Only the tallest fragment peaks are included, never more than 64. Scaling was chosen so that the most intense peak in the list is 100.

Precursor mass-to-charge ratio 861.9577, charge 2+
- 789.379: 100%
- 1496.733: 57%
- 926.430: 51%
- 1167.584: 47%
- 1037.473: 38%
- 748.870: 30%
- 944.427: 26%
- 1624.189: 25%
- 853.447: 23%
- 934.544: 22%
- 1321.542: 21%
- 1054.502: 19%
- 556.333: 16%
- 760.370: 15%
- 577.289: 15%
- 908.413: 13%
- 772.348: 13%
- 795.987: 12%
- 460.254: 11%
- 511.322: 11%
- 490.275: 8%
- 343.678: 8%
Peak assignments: [(577.289, "y5"), (789.379, "y7"), (926.430, "y8"), (1054.502, "y9"), (1167.584, "y10"), (1496.733, "y13"), (748.870, "y13²⁺"), (556.333, "b5"), (934.544, "b8"), (772.348, "y7-NH3"), (908.413, "y8-H2O"), (1037.473, "y9-NH3"), (853.447, "parent-NH3²⁺")]
Call: ILSEILQHPDSNTQK (0.90)
Mods: none | Calculated mass: 1721.8948 Da | Intensity explained: 76% | Backbone bonds with an ion: 6 of 14 | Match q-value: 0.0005 | Residues whose order the peaks leave open: S3-I5, P9-D10, S11-K15

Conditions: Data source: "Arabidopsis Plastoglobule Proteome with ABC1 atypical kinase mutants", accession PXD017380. The sample is from Arabidopsis thaliana. Conditions of this sample: strain: Col-0; time: 2.5 weeks growth; medium: soil, 16 hour photoperiod. Protease: trypsin. The data come from Q Exactive.